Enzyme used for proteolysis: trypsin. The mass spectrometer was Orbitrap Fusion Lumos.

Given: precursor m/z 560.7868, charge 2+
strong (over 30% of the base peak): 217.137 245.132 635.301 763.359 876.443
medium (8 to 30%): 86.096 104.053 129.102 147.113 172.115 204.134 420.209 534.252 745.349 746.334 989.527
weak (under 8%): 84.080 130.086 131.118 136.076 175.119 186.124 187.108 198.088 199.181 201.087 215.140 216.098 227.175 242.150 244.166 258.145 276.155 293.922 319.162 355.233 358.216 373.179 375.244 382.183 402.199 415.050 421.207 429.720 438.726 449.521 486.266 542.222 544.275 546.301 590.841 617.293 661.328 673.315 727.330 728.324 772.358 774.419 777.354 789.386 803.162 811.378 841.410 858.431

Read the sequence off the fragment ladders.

The 2+ precursor at m/z 560.7868 corresponds to a neutral mass of 1119.559 Da.

For the y series, read from the C-terminus and start from water plus a proton (19.018):
y1 147.113: +128.095 = K
y2 204.134: +57.021 = G
y3 319.162: +115.028 = D
y4 420.209: +101.047 = T
y5 534.252: +114.043 = N
y6 635.301: +101.049 = T
y7 763.359: +128.058 = Q
y8 876.443: +113.084 = L/I
y9 989.527: +113.084 = L/I
Last y ion to whole peptide (MH+): 131.04 = M

From a start of one proton (1.007), the b ions read from the N-terminal end:
b2 245.132: +244.125 = tentatively F + P, or L/I + M, order unknown
b3 358.216: +113.084 = L/I

The peptide MLLQTNTDGK is the match, with a theoretical mass of 1119.559 Da. Telling L from I takes more than these masses.

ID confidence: confident, 99%
Fragment ions:
- 147.113: y1
- 204.134: y2
- 319.162: y3
- 420.209: y4
- 534.252: y5
- 635.301: y6
- 763.359: y7
- 382.183: y7^2
- 876.443: y8
- 438.726: y8^2
- 989.527: y9
- 245.132: b2
- 358.216: b3
- 129.102: y1-H2O
- 130.086: y1-NH3
- 186.124: y2-H2O
- 187.108: y2-NH3
- 402.199: y4-H2O
- 617.293: y6-H2O
- 745.349: y7-H2O
- 746.334: y7-NH3
- 373.179: y7-H2O^2
- 858.431: y8-H2O
- 429.720: y8-H2O^2
- 217.137: a2
- 198.088: int TN-H2O
- 199.181: int LL-CO
- 216.098: int TN
- 227.175: int LL
- 242.150: int LQ
- 355.233: int LLQ
- 84.080: immonium K-NH3
- 86.096: immonium L/I
- 104.053: immonium M